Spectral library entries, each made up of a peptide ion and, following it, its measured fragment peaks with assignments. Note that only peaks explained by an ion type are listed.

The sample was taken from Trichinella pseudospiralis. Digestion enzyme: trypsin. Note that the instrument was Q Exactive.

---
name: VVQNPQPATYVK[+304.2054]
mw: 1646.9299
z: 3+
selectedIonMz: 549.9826
peak_list:
  101.071: 26  # immonium Q
  136.075: 89  # immonium Y
  171.148: 40  # a2
  199.143: 18  # b2
  252.133: 19  # internal PAT-H2O
  270.143: 12  # internal PAT
  305.209: 21  # intact tag
  327.200: 19  # b3
  340.160: 14  # internal QNP
  441.243: 18  # b4
  451.312: 100  # y1
  713.438: 12  # y3
  814.486: 13  # y4
Conf.: high, 99%

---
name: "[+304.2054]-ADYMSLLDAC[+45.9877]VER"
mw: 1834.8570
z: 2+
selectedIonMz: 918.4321
peak_list:
  112.087: 11  # immonium R-NH3
  136.075: 15  # immonium Y
  175.119: 80  # y1
  287.133: 12  # y2-NH3
  305.209: 14  # intact tag
  376.244: 50  # b1
  403.228: 10  # y3
  491.271: 93  # b2
  623.261: 100  # y5
  654.332: 23  # b3
  785.372: 13  # b4
  851.375: 12  # y7
  872.408: 16  # b5
  985.488: 10  # b6
  1051.482: 21  # y9
  1182.524: 17  # y10
  1213.608: 17  # b8
  1345.588: 41  # y11
  1460.630: 22  # y12
Conf.: high, 99%